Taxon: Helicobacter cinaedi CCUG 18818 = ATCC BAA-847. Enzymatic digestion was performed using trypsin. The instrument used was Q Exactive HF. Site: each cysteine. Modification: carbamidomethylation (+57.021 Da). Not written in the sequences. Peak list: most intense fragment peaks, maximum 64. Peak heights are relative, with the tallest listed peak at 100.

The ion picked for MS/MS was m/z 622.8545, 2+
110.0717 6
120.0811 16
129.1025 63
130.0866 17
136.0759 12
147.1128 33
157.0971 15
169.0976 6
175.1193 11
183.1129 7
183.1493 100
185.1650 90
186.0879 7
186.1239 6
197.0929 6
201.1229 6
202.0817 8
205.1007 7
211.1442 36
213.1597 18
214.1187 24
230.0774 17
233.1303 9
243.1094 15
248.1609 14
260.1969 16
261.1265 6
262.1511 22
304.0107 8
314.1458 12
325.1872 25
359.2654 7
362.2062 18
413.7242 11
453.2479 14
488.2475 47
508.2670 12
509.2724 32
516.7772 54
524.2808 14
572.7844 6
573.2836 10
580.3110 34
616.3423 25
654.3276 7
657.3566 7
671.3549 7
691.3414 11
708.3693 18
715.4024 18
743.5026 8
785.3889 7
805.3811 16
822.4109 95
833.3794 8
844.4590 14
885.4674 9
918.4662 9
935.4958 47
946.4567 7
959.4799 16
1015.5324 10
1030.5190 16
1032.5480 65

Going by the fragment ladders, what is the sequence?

Precursor at m/z 622.8545 and 2+, hence neutral mass 1243.694 Da.

Take water plus a proton (19.018) as the start and read the y series from the C-terminus:
y1 147.1128: +128.0950 = K
y2 248.1609: +101.0481 = T
y3 362.2062: +114.0453 = N
y4 509.2724: +147.0662 = F
y5 580.3110: +71.0386 = A
y6 708.3693: +128.0583 = Q
y7 822.4109: +114.0416 = N
y8 935.4958: +113.0849 = L/I
y9 1032.5480: +97.0522 = P
Difference between MH+ and the last y ion: 212.15 = a gap that could be L/I + V

Partial sequence: [212.15 Da]PLNQAFNTK. Mass does not tell L from I, so L stands for either.

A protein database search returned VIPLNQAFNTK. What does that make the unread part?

- VI: calculated 212.152, observed 212.15
Its calculated mass is 1243.692 Da, and the precursor gives 1243.694.

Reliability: 0.99
Peak annotations: 147.11 y1 +K; 248.16 y2 +T; 362.21 y3 +N; 509.27 y4 +F; 580.31 y5 +A; 708.37 y6 +Q; 822.41 y7 +N; 935.50 y8 +L; 1032.55 y9 +P; 516.78 y9 2+; 213.16 b2 +VI; 129.10 y1-H2O; 130.09 y1-NH3; 691.34 y6-NH3; 805.38 y7-NH3; 918.47 y8-NH3; 508.27 y9-NH3 2+; 185.17 a2; 183.15 IP-CO internal; 211.14 IP internal; 243.11 NQ internal; 314.15 NQA internal; 325.19 PLN internal; 453.25 PLNQ internal; 524.28 PLNQA internal; 671.35 PLNQAF internal; 120.08 F immonium